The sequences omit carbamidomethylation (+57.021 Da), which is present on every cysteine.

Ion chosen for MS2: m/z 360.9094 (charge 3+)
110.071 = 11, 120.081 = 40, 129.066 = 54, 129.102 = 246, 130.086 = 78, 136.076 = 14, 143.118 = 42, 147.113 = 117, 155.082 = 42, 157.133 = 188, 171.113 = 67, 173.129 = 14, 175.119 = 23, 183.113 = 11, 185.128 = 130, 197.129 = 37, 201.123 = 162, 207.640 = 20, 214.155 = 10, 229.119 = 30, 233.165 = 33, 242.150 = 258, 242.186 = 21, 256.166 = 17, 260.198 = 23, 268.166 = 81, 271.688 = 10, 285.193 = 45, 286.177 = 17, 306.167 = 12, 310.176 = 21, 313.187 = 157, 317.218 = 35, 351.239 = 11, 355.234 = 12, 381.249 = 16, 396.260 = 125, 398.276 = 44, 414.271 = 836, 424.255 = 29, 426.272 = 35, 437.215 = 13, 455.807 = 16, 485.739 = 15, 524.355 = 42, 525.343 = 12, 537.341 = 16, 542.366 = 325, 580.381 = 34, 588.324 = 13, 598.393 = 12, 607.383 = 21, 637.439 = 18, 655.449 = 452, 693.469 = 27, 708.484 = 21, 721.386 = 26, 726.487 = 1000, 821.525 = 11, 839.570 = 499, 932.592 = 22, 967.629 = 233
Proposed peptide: LGALAIKPGLK (99%)
Molecular formula: C51H93N13O12
Calculated mass: 1079.7067 Da
Mass error: -0.3 ppm
Backbone bonds with an ion: 10 of 10
Measured neutral mass: 1079.706 Da
Annotation: int GA 129.066, y1-18 129.102, y1-17 130.086, a2 143.118, y1 147.113, int PG 155.082, int AL-28 157.133, b2 171.113, int AL 185.128, y4^2+ 207.640, a3 214.155, b3 242.150, y2-18 242.186, int ALA 256.166, y2 260.198, int PGL 268.166, y5^2+ 271.688, int GALA 313.187, y3 317.218, b4 355.234, y4-18 396.260, a5 398.276, y4 414.271, b5 426.272, y9^2+ 455.807, y5-17 525.343, y5 542.366, y6 655.449, y7 726.487, b9 821.525, y8 839.570, y10 967.629

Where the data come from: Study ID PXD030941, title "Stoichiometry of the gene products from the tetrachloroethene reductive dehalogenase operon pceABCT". Proteins were cut into peptides with trypsin. Note that the instrument was Orbitrap Exploris 480.